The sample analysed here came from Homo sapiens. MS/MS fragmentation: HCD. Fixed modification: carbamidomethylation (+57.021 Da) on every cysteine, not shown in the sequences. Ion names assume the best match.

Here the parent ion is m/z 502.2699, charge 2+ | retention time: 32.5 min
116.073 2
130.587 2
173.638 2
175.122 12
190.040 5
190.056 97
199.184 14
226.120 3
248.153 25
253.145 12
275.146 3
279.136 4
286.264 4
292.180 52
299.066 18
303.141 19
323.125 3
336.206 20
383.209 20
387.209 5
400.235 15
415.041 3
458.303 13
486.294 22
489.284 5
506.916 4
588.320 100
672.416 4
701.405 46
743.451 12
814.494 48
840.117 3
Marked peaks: y1 175.122; y3 400.235; y5 588.320; y6 701.405; y7 814.494; b1 190.056; b2 303.141; y3-NH3 383.209; a2 275.146
Match: [Acetyl]-M[Oxidation]IISTPQR
Confidence: high
Mods: acetylation on the N-terminus and oxidation on M1
Molecular formula: C42H74N12O14S
Error: +8.4 ppm
Intensity explained: 61%
Cleavages seen: 5 of 7
Source protein: Transcription factor Dp-2 (TFDP2, Q14188)
Residues: 62-69
Protein's organism: Homo sapiens
Observed mass: 1002.525 Da